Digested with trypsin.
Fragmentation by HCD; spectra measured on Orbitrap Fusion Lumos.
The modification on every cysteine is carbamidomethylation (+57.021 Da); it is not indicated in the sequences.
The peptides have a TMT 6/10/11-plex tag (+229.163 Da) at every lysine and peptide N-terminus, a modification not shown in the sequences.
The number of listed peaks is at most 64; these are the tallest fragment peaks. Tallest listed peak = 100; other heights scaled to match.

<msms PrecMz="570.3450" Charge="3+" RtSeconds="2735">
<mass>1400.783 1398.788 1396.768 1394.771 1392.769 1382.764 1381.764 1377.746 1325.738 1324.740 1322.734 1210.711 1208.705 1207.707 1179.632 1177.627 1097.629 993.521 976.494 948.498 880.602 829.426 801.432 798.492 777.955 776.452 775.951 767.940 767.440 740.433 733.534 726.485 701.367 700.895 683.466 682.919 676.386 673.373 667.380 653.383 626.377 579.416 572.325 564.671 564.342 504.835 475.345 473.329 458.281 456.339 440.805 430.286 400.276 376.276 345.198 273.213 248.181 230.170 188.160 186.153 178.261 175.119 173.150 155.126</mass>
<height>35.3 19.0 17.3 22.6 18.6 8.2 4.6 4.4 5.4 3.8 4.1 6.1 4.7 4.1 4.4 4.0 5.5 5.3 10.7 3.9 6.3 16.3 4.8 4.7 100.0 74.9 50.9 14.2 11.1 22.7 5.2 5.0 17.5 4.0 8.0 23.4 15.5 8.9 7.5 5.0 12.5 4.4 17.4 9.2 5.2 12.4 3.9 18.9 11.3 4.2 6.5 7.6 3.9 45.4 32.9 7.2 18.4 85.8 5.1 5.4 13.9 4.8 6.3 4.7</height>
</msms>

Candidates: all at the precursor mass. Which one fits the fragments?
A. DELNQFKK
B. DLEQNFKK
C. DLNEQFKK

C. Count of matched b and y ions: 11 for A, 11 for B and 14 for C.

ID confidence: very strong, 99%
Fragment assignments: 230.170 [intact tag], 345.198 [b1], 376.276 [y1], 430.286 [a2], 440.805 [y3++], 458.281 [b2], 504.835 [y4++], 564.342 [prec-H2O+++], 564.671 [prec-NH3+++], 572.325 [b3], 626.377 [y6++], 667.380 [b7++], 673.373 [a4], 682.919 [y7++], 701.367 [b4], 733.534 [y2], 801.432 [a5], 829.426 [b5], 880.602 [y3], 948.498 [a6], 976.494 [b6]